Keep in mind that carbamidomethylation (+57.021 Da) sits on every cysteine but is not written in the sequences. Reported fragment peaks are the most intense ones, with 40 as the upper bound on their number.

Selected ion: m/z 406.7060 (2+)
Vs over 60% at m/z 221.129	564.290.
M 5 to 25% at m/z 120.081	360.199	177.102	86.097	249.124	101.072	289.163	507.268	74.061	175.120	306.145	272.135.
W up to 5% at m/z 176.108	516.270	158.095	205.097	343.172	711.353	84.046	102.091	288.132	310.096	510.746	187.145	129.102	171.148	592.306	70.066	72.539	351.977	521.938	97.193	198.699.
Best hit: TFGFAGGR [99%]
Theoretical neutral mass: 811.3977 Da; From protein: Catalase-peroxidase (katG, A0A2J8CR15); Residues: 168-175; Taxon: Verticillium dahliae; Observed mass: 811.397 Da
Interpreted peaks: 74.061 [a1], 120.081 [Imm-F], 158.095 [y1-NH3], 175.120 [y1], 177.102 [internal-FG-CO], 205.097 [internal-FG], 221.129 [a2], 249.124 [b2], 272.135 [y3-NH3], 288.132 [b3-H2O], 289.163 [y3], 306.145 [b3], 343.172 [y4-NH3], 360.199 [y4], 507.268 [y5], 564.290 [y6], 711.353 [y7]

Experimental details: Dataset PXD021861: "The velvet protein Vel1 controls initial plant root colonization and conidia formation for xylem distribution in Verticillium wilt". Organism(s): Verticillium dahliae JR2. Mycelium grown 72 h in potato dextrose medium; lysate GFP-Trap pull-down, glycine elution, chloroform-methanol precipitation, RapiGest, trypsin digestion, StageTip cleanup; nanoLC on PepMap C18 50 cm column, Q Exactive HF, HCD, label-free quantification. Protein cleavage by trypsin. The instrument was Q Exactive HF. Fragment m/z values are singly charged equivalents where a charge could be assigned, and as recorded otherwise.